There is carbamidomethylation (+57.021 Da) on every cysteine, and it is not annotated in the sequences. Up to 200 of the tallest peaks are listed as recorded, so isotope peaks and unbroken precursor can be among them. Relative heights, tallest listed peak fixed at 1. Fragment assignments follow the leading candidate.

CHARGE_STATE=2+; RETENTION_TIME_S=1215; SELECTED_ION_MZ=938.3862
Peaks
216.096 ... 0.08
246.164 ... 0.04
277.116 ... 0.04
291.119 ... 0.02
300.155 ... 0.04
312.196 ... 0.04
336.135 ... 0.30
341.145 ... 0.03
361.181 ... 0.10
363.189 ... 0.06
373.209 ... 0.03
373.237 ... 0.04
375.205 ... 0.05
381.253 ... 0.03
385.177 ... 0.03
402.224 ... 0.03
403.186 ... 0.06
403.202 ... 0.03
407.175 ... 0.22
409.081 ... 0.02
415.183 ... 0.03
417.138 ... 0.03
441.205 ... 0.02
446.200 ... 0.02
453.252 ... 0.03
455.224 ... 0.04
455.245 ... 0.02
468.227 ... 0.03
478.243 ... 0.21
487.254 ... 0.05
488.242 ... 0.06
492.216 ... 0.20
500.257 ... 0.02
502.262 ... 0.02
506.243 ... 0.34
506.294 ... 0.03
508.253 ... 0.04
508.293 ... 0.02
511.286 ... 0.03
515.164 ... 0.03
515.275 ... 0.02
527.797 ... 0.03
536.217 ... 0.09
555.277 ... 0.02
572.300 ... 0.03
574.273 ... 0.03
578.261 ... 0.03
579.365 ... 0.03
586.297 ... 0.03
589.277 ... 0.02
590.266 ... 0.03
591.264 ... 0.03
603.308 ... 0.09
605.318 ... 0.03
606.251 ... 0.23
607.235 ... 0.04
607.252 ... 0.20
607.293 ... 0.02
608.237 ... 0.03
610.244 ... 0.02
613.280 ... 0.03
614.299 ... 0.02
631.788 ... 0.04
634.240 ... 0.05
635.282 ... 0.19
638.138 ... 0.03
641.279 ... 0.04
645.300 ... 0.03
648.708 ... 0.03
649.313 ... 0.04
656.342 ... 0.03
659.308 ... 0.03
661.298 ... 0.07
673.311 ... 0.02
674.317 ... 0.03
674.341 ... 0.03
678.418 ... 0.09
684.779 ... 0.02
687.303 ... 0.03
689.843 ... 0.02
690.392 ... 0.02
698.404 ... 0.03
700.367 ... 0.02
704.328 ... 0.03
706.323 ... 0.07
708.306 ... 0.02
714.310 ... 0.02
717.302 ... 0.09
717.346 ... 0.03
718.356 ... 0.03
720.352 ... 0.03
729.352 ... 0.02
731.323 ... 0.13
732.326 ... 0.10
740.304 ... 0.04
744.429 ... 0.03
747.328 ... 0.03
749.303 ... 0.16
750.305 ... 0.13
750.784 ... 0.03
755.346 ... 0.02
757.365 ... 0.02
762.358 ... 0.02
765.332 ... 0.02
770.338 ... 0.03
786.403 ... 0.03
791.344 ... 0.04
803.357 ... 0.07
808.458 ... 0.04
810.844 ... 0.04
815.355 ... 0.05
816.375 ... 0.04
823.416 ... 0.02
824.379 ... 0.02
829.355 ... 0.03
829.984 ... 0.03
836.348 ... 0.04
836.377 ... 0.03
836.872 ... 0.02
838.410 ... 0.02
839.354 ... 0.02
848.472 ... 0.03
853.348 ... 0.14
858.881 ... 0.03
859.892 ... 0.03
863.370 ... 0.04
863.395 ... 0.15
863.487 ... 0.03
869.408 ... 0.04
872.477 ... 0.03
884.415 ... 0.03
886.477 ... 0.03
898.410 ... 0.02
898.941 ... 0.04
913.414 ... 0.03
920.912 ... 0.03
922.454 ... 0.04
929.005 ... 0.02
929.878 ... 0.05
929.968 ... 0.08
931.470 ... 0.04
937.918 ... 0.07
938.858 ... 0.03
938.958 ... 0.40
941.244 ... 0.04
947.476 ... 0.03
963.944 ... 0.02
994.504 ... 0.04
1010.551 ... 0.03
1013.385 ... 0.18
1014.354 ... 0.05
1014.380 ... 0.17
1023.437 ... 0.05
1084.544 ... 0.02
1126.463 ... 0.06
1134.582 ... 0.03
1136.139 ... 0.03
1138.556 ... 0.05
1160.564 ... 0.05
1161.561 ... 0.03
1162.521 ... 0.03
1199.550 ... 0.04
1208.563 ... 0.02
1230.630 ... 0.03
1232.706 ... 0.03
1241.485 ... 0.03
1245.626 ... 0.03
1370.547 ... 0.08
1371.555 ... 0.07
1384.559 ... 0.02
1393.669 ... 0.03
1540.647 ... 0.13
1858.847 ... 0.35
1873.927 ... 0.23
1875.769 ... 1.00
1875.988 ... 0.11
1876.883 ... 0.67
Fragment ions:
1875.769,precursor
506.243,b5
336.135,b3
407.175,b4
492.216,y4
635.282,b6
1013.385,y8
1014.380,y8 isotope
863.395,b8
853.348,y7
1540.647,y13
361.181,y3
1370.547,y11
706.323,y6
1371.555,y11 isotope
488.242,b5-H2O
1126.463,y9
1023.437,b9
929.878,precursor-NH3^2
300.155,internal AVE
836.348,y14^2
415.183,internal AVED
1241.485,y10
607.293,a6
1384.559,b12
Peptide call: GFMAVEDICM(+15.99)VDMDAR 0.99
Calculated mass: 1874.7671 Da
Precursor error: -4.9 ppm
Intensity explained: 33%
Backbone bonds with an ion: 11 of 15
From protein: Class II aldolase/adducin family protein (Amuc_1829, B2UN36)
Species: Akkermansia muciniphila
Measured neutral mass: 1874.758 Da

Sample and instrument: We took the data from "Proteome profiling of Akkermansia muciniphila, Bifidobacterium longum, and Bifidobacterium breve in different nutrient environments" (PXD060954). Biological source: Akkermansia muciniphila ATCC BAA-835. Sample conditions: strain: ATCC BAA-835; treatment: monoculture; medium: BHI base medium; material: cell pellet; time: 24 h. Protease used: trypsin. Mass spectrometer: timsTOF Pro.